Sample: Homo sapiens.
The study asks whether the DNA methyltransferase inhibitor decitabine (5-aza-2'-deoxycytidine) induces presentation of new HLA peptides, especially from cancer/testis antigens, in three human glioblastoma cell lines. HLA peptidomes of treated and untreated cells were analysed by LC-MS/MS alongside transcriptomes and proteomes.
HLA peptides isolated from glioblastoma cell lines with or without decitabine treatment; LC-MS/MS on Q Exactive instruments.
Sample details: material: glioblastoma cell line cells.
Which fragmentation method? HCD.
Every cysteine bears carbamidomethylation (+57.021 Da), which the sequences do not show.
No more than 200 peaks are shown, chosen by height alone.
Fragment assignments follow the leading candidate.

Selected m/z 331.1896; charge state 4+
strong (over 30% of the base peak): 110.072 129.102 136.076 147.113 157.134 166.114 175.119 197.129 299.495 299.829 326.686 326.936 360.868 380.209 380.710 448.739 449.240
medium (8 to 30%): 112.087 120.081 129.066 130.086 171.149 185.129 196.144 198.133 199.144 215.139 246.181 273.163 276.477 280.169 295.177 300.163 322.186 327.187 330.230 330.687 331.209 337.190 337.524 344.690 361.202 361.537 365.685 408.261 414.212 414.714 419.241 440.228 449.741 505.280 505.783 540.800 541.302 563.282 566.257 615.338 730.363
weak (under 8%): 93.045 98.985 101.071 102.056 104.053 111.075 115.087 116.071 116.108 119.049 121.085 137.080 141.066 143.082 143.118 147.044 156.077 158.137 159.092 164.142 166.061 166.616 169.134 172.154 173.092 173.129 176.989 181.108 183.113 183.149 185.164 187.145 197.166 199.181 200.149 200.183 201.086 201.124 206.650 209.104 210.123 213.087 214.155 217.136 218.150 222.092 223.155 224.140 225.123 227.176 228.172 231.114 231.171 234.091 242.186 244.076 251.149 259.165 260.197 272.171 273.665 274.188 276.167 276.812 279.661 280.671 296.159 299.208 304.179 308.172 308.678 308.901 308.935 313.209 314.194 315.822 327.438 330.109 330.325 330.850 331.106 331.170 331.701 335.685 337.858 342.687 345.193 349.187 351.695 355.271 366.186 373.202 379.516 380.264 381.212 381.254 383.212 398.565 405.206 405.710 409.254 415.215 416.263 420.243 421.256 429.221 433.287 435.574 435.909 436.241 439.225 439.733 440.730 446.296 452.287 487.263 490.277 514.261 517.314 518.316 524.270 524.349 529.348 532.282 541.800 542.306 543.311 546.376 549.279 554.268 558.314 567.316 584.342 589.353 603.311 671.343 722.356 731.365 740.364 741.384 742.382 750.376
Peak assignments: 175.12: y1 +R, 166.11: y2 2+ +R, 280.17: y4 2+ +LD, 344.69: y5 2+ +E, 380.21: y6 2+ +A, 448.74: y7 2+ +H, 299.50: y7 3+, 505.28: y8 2+ +L, 337.19: y8 3+, 540.80: y9 2+ +A, 360.87: y9 3+, 398.57: y10 3+ +I, 383.21: b10 3+, 313.21: y2-H2O, 314.19: y2-NH3, 429.22: y3-NH3, 671.34: y5-NH3, 335.69: y5-H2O 2+, 742.38: y6-NH3, 439.73: y7-H2O 2+, 440.23: y7-NH3 2+, 532.28: y9-NH3 2+, 224.14: b2-H2O, 225.12: b2-NH3, 295.18: b3-H2O, 296.16: b3-NH3, 408.26: b4-H2O, 273.16: b5-H2O 2+, 373.20: b7-H2O 2+, 487.26: b9-H2O 2+, 101.07: a1, 214.16: a2, 326.69: p-H2O 4+, 326.94: p-NH3 4+, 157.13: int. IA-CO, 173.09: int. AE-CO, 181.11: int. HA-CO, 185.13: int. IA, 201.09: int. AE, 209.10: int. HA, 223.16: int. LH-CO, 251.15: int. LH, 322.19: int. ALH, 514.26: int. ELDR, 102.06: imm. E, 110.07: imm. H, 112.09: imm. R-NH3, 111.08: imm. H isotope, 158.14: int. IA-CO isotope, 166.62: y2 2+ isotope, 273.67: b5-H2O 2+ isotope, 280.67: y4 2+ isotope, 299.83: y7 3+ isotope, 300.16: y7 3+ 2nd isotope, 327.19: p-NH3 4+ isotope, 327.44: p-NH3 4+ 2nd isotope, 337.52: y8 3+ isotope, 337.86: y8 3+ 2nd isotope, 345.19: y5 2+ isotope, 361.20: y9 3+ isotope, 361.54: y9 3+ 2nd isotope, 380.71: y6 2+ isotope, 381.21: y6 2+ 2nd isotope, 440.73: y7-NH3 2+ isotope, 449.24: y7 2+ isotope, 449.74: y7 2+ 2nd isotope, 505.78: y8 2+ isotope, 541.30: y9 2+ isotope, 541.80: y9 2+ 2nd isotope
Putative peptide: QIALHAELDRR - 0.99
Chemical formula: C56H96N20O17 | Share of listed intensity explained: 56% | Bond coverage: 9 of 10